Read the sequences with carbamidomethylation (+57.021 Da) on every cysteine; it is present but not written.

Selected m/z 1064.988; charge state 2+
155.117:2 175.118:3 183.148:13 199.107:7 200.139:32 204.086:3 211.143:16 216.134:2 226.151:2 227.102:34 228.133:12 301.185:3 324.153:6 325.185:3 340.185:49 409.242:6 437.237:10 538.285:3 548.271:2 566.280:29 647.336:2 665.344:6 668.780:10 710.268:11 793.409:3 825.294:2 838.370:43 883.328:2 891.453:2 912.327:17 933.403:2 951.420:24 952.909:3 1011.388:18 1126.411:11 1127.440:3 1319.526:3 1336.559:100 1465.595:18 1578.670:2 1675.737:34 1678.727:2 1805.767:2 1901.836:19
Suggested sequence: NIPEPLEPLDVSDCNTCR (99%)
Modifications: only the fixed ones; Formula: C87H141N25O33S2; Calculated mass: 2127.9565 Da; Matched intensity: 93%; Backbone bonds with an ion: 12 of 17; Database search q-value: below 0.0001; Organism: Nasonia vitripennis; Measured neutral mass: 2127.961 Da; Residues the ladder does not order: N1-I2, P8-L9, C14-C17
Identified fragments: y1 = 175.118, internal IP-CO = 183.148, internal PE-CO = 199.107, a2 = 200.139, internal IP = 211.143, internal PE = 227.102, b2 = 228.133, internal PEP = 324.153, b3 = 325.185, internal IPE = 340.185, internal IPEP = 437.237, internal PEPLE = 566.280, b6-NH3 = 647.336, internal PLEPLD = 665.344, y11²⁺ = 668.780, y5 = 710.268, b7 = 793.409, y6 = 825.294, y14²⁺ = 838.370, y7 = 912.327, y16²⁺ = 951.420, y8 = 1011.388, y9 = 1126.411, y11-NH3 = 1319.526, y11 = 1336.559, y12 = 1465.595, y13 = 1578.670, y14 = 1675.737, y16 = 1901.836

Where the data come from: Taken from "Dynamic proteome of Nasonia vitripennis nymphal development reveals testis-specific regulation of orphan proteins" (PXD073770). The sample is from Nasonia vitripennis. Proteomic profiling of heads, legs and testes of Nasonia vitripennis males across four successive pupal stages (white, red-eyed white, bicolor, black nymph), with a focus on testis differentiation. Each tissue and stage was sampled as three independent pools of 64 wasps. Protease for the digest: trypsin. The experiment used Q Exactive HF as its mass spectrometer.